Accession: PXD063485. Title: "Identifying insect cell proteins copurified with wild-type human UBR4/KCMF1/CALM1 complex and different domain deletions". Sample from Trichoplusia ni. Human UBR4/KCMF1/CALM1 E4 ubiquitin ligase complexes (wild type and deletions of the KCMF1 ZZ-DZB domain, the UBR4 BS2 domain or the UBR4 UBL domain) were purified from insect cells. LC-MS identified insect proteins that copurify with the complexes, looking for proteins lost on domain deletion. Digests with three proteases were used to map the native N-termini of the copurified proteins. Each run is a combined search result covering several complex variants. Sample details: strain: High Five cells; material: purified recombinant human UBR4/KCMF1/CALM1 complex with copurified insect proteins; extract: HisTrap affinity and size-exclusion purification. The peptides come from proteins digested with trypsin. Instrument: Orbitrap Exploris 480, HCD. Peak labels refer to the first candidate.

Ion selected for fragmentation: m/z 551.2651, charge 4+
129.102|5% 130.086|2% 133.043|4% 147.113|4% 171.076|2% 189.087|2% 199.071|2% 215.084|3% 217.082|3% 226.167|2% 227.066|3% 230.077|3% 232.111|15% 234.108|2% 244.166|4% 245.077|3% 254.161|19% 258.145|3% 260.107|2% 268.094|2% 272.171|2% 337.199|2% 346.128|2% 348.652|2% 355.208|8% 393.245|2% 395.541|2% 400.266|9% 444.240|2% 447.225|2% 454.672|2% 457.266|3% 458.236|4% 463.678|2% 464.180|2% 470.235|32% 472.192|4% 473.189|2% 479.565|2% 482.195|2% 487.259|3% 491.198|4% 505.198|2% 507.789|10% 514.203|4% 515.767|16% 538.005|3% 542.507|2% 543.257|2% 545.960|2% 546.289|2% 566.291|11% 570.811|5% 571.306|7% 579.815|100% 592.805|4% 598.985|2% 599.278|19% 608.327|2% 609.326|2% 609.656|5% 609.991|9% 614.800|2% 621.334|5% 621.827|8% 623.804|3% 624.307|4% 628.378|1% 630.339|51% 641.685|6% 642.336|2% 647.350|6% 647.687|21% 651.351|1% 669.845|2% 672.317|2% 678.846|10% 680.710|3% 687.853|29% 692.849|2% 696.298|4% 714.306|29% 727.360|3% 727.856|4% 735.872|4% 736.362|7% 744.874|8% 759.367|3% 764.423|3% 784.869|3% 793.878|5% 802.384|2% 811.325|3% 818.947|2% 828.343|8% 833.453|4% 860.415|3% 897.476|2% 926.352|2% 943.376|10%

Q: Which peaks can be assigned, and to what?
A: 147.113 is y1, 244.166 is y2, 400.266 is y3, 628.378 is y5, 457.266 is y7²⁺, 507.789 is y8²⁺, 579.815 is y10²⁺, 630.339 is y11²⁺, 687.853 is y12²⁺, 744.874 is y13²⁺, 802.384 is y14²⁺, 254.161 is b2, 355.208 is b3, 470.235 is b4, 599.278 is b5, 714.306 is b6, 828.343 is b7, 943.376 is b8, 472.192 is b8²⁺, 129.102 is y1-H2O, 130.086 is y1-NH3, 570.811 is y10-H2O²⁺, 571.306 is y10-NH3²⁺, 621.334 is y11-H2O²⁺, 621.827 is y11-NH3²⁺, 678.846 is y12-H2O²⁺, 735.872 is y13-H2O²⁺, 736.362 is y13-NH3²⁺, 793.878 is y14-NH3²⁺, 337.199 is b3-H2O, 696.298 is b6-H2O, 348.652 is b6-H2O²⁺, 811.325 is b7-NH3, 926.352 is b8-NH3, 463.678 is b8-NH3²⁺, 514.203 is b9-NH3²⁺, 226.167 is a2, 171.076 is internal ST-H2O, 189.087 is internal ST, 199.071 is internal TD-H2O, 217.082 is internal TD, 227.066 is internal DE-H2O, 230.077 is internal DN, 245.077 is internal DE, 346.128 is internal TDE, 464.180 is b8-NH3²⁺ M+1

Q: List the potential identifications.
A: RPTDEDNDTGSTERLDRPK
How sure: secure, 99%
Could also be: none close

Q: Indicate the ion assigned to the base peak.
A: The peak at m/z 579.815 belongs to y10²⁺, i.e. the last 10 residues (GSTERLDRPK), charge 2+.

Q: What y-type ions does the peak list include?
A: y1, y2, y3, y5, y7, y8, y10, y11, y12, y13 and y14.